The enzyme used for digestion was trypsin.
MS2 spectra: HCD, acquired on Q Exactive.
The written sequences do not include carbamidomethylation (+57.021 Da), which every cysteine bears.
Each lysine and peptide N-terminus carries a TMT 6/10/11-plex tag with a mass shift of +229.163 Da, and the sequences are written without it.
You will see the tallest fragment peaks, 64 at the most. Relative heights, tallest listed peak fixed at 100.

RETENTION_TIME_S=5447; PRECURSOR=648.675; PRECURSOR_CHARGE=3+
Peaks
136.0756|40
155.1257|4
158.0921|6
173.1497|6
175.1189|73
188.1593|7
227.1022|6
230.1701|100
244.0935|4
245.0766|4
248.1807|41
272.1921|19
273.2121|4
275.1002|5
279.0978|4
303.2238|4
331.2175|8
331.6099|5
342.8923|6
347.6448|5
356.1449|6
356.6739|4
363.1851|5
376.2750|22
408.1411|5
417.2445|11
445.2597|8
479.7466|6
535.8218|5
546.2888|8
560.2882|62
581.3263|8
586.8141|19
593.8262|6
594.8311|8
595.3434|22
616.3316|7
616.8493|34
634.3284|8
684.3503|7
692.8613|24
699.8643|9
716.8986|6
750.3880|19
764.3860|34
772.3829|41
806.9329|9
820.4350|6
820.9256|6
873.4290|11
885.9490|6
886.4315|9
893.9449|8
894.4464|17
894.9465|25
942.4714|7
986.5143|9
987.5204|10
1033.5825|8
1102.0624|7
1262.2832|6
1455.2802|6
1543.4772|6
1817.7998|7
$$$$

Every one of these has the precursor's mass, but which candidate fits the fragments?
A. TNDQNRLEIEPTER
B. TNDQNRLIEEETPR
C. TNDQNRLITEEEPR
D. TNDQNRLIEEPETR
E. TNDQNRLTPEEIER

E, that is, TNDQNRLTPEEIER. Ion types: b and y; matched: 10 for A, 9 for B, 9 for C, 9 for D and 15 for E.

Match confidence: probable
Peak labels:
y1	175.1189
y3	417.2445
y4	546.2888
y6	772.3829
y7	873.4290
y8	986.5143
y11++	692.8613
b1	331.2175
b2	445.2597
b3	560.2882
b6++	479.7466
b8++	586.8141
b10++	699.8643
b11++	764.3860
b12++	820.9256
y1-NH3	158.0921
y11-NH3++	684.3503
a1	303.2238
int. PE	227.1022
int. DQ	244.0935
int. PEE	356.1449
intact tag	230.1701
y8 iso1	987.5204